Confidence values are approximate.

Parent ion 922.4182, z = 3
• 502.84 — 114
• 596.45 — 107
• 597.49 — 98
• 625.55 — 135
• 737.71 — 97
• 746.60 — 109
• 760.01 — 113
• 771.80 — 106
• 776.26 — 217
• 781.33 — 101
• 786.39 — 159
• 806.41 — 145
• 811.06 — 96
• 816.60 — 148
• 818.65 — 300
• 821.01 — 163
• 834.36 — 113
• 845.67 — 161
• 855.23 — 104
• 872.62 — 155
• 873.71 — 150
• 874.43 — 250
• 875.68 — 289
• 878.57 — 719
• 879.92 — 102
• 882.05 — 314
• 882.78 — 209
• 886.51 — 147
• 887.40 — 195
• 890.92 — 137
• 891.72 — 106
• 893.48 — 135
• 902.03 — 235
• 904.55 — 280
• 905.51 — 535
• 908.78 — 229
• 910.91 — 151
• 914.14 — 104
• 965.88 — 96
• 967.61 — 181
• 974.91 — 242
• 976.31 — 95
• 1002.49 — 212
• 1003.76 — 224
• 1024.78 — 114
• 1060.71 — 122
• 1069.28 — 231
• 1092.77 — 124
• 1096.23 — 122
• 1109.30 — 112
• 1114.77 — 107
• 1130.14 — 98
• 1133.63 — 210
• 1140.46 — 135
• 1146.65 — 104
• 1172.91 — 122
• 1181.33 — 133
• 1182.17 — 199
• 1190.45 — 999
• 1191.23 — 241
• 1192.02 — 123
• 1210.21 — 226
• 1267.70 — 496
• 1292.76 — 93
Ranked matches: unassigned
Precursor neutral mass: 2764.233 Da

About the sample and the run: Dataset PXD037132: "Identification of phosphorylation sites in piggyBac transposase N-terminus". The sample derives from Homo sapiens. The sample: material: purified piggyBac transposase (excised gel band); extract: in-gel AspN digest. Acquisition instrument: LTQ Orbitrap Velos. MS2 resolution: low (0.5 m/z tolerance).